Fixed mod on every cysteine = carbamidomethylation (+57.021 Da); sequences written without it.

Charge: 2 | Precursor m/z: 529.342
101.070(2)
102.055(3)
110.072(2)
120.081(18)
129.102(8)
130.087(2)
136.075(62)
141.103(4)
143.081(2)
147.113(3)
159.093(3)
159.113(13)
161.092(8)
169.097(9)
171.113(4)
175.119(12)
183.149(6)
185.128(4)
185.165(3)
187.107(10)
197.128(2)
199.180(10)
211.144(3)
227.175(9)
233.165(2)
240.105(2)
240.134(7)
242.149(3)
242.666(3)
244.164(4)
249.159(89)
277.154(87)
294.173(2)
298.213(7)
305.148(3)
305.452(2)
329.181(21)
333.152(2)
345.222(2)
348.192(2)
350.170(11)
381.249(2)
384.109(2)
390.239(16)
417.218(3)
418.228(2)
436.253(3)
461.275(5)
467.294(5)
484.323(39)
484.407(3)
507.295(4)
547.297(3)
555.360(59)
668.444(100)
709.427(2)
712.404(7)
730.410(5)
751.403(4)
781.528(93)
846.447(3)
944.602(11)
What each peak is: y1 +R (175.119), y4 +PLV (484.323), y4(2+) (242.666), y5 +A (555.360), y6 +L (668.444), y7 +I (781.528), b2 +LY (277.154), b3 +I (390.239), y4-17 (467.294), a2 (249.159), internal AP-28 (141.103), internal AP (169.097), internal PL-28 (183.149), internal LA (185.128), internal IL-28 (199.180), internal PL (211.144), internal IL (227.175), internal ILA (298.213), internal APLV (381.249), internal YILA (461.275), imm(Y) (136.075)
Ranking:
1. LYILAPLVR, probability 0.90
2. IYLLAPLVR, probability 0.10
The I/L forms fit the peaks equally well.
Mods: none
Molecular formula: C52H88N12O11
Matched intensity: 76%
Bond coverage: 5 of 8
Neutral mass: 1056.669 Da
Probable co-eluting peptide: SVYIGPLPAAA, 2+, precursor 529.80. Ions: y2 (161.092), b2 (187.107), y4 (329.181), b3 (350.170), y8 (709.427), b7 (730.410)

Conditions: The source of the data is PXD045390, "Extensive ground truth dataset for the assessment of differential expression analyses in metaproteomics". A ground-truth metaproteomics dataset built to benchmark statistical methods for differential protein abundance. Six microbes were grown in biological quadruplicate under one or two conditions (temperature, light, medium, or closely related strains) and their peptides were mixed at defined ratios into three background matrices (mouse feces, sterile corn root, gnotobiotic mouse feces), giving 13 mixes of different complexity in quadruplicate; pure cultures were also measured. The sample was digested using trypsin. Spectra from Orbitrap Exploris 480, fragmentation method HCD.